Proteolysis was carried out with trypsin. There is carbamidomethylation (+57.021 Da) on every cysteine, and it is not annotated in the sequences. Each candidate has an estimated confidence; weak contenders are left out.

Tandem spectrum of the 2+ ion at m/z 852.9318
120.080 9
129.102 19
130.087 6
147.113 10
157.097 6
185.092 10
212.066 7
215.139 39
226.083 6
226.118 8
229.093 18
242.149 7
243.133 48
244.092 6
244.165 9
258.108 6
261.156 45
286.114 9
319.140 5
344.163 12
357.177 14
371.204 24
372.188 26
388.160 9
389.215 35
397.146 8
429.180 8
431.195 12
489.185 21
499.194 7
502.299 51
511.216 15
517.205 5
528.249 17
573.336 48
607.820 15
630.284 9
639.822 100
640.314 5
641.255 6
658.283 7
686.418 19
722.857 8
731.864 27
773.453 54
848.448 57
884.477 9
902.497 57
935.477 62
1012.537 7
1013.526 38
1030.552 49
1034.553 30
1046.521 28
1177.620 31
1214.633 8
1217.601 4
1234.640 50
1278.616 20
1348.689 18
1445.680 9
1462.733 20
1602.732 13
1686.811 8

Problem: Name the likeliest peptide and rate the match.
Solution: IENNGFQESLALQNK
Estimated confidence: firm
Other candidates: none close

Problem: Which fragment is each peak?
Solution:
- 120.080: imm(F)
- 129.102: y1-H2O
- 130.087: y1-NH3
- 147.113: y1
- 215.139: a2
- 226.083: int EN-H2O
- 229.093: int NN
- 242.149: int LQ
- 243.133: b2
- 244.092: int EN
- 258.108: int QE
- 261.156: y2
- 286.114: int NNG
- 319.140: int NGF
- 357.177: b3
- 371.204: y3-H2O
- 372.188: y3-NH3
- 389.215: y3
- 502.299: y4
- 511.216: b5-NH3
- 573.336: y5
- 658.283: b6-NH3
- 686.418: y6
- 722.857: y13-H2O++
- 731.864: y13++
- 773.453: y7
- 884.477: y8-H2O
- 902.497: y8
- 1012.537: y9-H2O
- 1013.526: y9-NH3
- 1030.552: y9
- 1177.620: y10
- 1234.640: y11
- 1348.689: y12
- 1462.733: y13

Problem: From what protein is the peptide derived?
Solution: Eukaryotic translation initiation factor 5B (SMACR_01718, A0A8S9A5E6), residues 642 to 656.

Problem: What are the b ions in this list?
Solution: b2 and b3.

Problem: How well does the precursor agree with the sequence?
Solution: Since the calculated m/z is 852.9312, the error works out to +0.7 ppm.